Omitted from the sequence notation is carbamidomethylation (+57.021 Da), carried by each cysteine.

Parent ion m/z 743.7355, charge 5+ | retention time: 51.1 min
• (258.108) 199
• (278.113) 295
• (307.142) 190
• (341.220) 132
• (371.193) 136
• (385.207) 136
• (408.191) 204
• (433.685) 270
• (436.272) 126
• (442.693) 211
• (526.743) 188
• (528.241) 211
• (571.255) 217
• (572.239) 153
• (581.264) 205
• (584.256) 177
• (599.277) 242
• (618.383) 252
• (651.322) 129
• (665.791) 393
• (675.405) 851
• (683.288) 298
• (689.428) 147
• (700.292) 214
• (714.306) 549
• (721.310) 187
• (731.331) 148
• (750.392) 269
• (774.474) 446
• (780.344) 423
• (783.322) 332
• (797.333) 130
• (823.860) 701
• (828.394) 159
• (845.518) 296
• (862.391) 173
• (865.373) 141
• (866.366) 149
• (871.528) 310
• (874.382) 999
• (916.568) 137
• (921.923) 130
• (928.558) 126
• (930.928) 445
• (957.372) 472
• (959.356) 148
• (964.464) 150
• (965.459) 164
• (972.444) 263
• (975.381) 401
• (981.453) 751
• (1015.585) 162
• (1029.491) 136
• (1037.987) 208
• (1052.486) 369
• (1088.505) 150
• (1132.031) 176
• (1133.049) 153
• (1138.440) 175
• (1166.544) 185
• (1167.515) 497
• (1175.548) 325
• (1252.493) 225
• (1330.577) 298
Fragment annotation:
- y2, 307.14
- y3, 408.19
- y4, 571.26
- y5, 700.29
- y6, 828.39
- y7, 965.46
- y8, 1052.49
- y8^2, 526.74
- y9, 1167.52
- y9^2, 584.26
- y10, 1330.58
- y10^2, 665.79
- y12^2, 780.34
- y13^2, 823.86
- y14^2, 874.38
- y15^2, 930.93
- y16^2, 981.45
- y17^2, 1037.99
- y18^2, 1088.51
- y19^2, 1132.03
- y20^2, 1175.55
- b5, 528.24
- b6, 599.28
- b7, 714.31
- b9, 975.38
- b10, 1138.44
- b11, 1252.49
- y11-NH3^2, 721.31
- y14-H2O^2, 865.37
- y15-H2O^2, 921.92
- y16-H2O^2, 972.44
- y17-NH3^2, 1029.49
- y20-H2O^2, 1166.54
- b6-H2O, 581.26
- b9-H2O, 957.37
- int. YN, 278.11
Proposed peptide: TPQNSADCTYNLSSTLTLTSTQYN(deam)SHKEYTCK [98%]
Modifications: deamidation on N24
Chemical formula: C155H240N42O60S2
Precursor error: -1.3 ppm
Share of listed intensity explained: 64%
Bond coverage: 24 of 31
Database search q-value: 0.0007
Measured neutral mass: 3713.641 Da

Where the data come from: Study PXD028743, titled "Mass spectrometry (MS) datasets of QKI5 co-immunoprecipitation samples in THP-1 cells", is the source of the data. The specimen is from Homo sapiens. Sample conditions: strain: THP-1; material: nuclear lysate; treatment: anti-QKI5 immunoprecipitation. For digestion, trypsin was used. Fragmentation was carried out by HCD, with Q Exactive as the instrument.